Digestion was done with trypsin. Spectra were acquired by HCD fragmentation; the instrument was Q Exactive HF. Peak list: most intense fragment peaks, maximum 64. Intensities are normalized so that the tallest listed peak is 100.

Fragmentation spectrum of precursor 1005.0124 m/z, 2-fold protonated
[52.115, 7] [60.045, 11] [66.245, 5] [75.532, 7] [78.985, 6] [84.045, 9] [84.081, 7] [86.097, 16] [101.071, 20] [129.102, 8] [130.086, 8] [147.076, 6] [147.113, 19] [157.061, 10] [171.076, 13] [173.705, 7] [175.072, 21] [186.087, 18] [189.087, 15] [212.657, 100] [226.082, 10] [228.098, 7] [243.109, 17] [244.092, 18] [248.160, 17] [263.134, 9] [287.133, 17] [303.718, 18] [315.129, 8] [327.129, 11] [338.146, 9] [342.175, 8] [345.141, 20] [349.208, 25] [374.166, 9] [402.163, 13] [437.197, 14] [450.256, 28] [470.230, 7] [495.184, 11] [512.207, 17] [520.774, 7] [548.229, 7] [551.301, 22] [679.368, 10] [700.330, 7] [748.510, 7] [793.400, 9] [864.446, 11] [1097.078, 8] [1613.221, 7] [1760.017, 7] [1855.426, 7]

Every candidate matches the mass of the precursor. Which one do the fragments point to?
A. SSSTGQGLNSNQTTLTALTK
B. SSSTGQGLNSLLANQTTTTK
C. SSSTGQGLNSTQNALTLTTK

Answer: B, SSSTGQGLNSLLANQTTTTK. Per candidate, the matched b and y ions number 4 for A, 10 for B and 5 for C.

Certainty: very strong
Annotated peaks: 147.113 y_1 | 248.160 y_2 | 349.208 y_3 | 450.256 y_4 | 551.301 y_5 | 679.368 y_6 | 793.400 y_7 | 864.446 y_8 | 175.072 b_2 | 548.229 b_6 | 129.102 y_1-H2O | 130.086 y_1-NH3 | 157.061 b_2-H2O | 244.092 b_3-H2O | 345.141 b_4-H2O | 402.163 b_5-H2O | 700.330 b_8-H2O | 60.045 a_1 | 147.076 a_2 | 243.109 internal GQG | 287.133 internal TGQ | 374.166 internal STGQ | 84.045 Q-NH3 immonium | 84.081 K-NH3 immonium | 86.097 L/I immonium | 101.071 Q immonium